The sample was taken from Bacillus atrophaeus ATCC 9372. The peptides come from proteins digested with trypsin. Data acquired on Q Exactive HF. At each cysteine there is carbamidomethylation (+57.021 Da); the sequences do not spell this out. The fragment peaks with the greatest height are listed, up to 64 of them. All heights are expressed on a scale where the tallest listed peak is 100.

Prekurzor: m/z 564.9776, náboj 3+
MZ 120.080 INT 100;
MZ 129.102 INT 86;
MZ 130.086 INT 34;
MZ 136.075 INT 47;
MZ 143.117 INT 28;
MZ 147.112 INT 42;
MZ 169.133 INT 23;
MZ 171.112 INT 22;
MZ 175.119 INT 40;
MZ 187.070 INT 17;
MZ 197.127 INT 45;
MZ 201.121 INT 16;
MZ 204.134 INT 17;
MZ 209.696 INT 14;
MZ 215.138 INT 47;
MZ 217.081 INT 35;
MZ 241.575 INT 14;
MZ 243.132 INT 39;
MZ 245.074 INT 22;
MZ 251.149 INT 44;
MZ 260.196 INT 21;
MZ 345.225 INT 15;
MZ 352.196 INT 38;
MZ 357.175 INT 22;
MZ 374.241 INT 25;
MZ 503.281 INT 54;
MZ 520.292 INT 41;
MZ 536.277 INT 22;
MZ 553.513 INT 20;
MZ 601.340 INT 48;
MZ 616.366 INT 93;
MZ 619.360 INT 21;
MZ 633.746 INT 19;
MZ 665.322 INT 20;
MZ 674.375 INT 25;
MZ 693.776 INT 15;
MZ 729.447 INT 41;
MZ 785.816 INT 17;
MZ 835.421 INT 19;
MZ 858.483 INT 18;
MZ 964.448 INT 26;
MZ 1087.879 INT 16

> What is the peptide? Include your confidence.
LHTPAVTDEIIENLK
Chance of being right: 99%
Competing matches: none found

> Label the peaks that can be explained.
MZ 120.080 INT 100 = none;
MZ 129.102 INT 86 = y1-H2O+;
MZ 130.086 INT 34 = y1-NH3+;
MZ 136.075 INT 47 = none;
MZ 143.117 INT 28 = none;
MZ 147.112 INT 42 = y1+;
MZ 169.133 INT 23 = none;
MZ 171.112 INT 22 = none;
MZ 175.119 INT 40 = none;
MZ 187.070 INT 17 = none;
MZ 197.127 INT 45 = none;
MZ 201.121 INT 16 = none;
MZ 204.134 INT 17 = none;
MZ 209.696 INT 14 = none;
MZ 215.138 INT 47 = none;
MZ 217.081 INT 35 = none;
MZ 241.575 INT 14 = none;
MZ 243.132 INT 39 = none;
MZ 245.074 INT 22 = none;
MZ 251.149 INT 44 = b2+;
MZ 260.196 INT 21 = y2+;
MZ 345.225 INT 15 = none;
MZ 352.196 INT 38 = b3+;
MZ 357.175 INT 22 = internal IEN;
MZ 374.241 INT 25 = y3+;
MZ 503.281 INT 54 = y4+;
MZ 520.292 INT 41 = b5+;
MZ 536.277 INT 22 = none;
MZ 553.513 INT 20 = none;
MZ 601.340 INT 48 = b6-H2O+;
MZ 616.366 INT 93 = y5+;
MZ 619.360 INT 21 = b6+;
MZ 633.746 INT 19 = none;
MZ 665.322 INT 20 = none;
MZ 674.375 INT 25 = none;
MZ 693.776 INT 15 = none;
MZ 729.447 INT 41 = y6+;
MZ 785.816 INT 17 = none;
MZ 835.421 INT 19 = b8+;
MZ 858.483 INT 18 = y7+;
MZ 964.448 INT 26 = none;
MZ 1087.879 INT 16 = none

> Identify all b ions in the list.
b2, b3, b5, b6 and b8.

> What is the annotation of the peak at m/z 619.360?
m/z 619.360 is assigned as b6+, that is, the first 6 residues (LHTPAV), charge 1+.